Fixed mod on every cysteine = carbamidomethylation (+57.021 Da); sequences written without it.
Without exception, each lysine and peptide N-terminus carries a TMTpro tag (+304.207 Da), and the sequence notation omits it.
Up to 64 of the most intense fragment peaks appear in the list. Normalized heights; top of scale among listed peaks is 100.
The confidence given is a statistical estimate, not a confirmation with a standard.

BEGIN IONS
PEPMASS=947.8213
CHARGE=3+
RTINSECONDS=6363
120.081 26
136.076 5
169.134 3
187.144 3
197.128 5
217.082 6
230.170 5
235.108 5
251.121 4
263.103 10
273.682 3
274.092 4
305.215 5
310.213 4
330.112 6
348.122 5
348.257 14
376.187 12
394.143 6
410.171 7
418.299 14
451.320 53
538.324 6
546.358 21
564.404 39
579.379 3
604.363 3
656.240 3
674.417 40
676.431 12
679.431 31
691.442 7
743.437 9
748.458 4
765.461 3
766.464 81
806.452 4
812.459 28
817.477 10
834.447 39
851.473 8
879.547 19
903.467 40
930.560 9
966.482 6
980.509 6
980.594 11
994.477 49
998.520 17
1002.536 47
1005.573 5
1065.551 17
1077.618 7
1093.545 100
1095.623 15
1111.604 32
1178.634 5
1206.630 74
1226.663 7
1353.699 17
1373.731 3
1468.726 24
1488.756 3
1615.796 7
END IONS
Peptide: LQQCCVIFDFMDTLSDLK
Chance of being right: 99%
Modified residues: only the fixed ones | Formula: C113[13C]14H203N25[15N]4O37S3 | Calculated monoisotopic mass: 2840.4408 Da | Mass error: +0.5 ppm | Backbone bonds with an ion: 17 of 17 | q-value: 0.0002 | Protein match: Serine/threonine-protein phosphatase 2A 56 kDa regulatory subunit (Ppp2r5e, A0ABK0LBC2) | Position in protein: 67-84 | Taxon: Rattus norvegicus | Order taken from the database: none
Ion assignments: y1 (451.32) | y2 (564.40) | y3 (679.43) | y4 (766.46) | y5 (879.55) | y6 (980.59) | y7 (1095.62) | y8 (1226.66) | y9 (1373.73) | y10 (1488.76) | b1 (418.30) | b2 (546.36) | b3 (674.42) | b4 (834.45) | b5 (994.48) | b6 (1093.55) | b7 (1206.63) | b8 (1353.70) | b9 (1468.73) | b10 (1615.80) | y4-H2O (748.46) | y7-H2O (1077.62) | a4 (806.45) | a5 (966.48) | a6 (1065.55) | a7 (1178.63) | int(DT) (217.08) | int(FD-CO) (235.11) | int(FD) (263.10) | int(MDT-H2O) (330.11) | int(MDT) (348.12) | int(IFD) (376.19) | int(DFM) (394.14) | int(FDF) (410.17) | Imm-F (120.08) | intact tag (305.22)

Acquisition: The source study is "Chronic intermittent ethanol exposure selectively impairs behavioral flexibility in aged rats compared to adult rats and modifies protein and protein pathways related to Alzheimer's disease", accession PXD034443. Sampled organism(s): Rattus norvegicus. The sample: material: hippocampus; time: young adult (8 weeks old at start); tmt mix: ethanol gavage and water gavage rats; fraction: 10. The proteins had been digested by trypsin. Run on Q Exactive HF.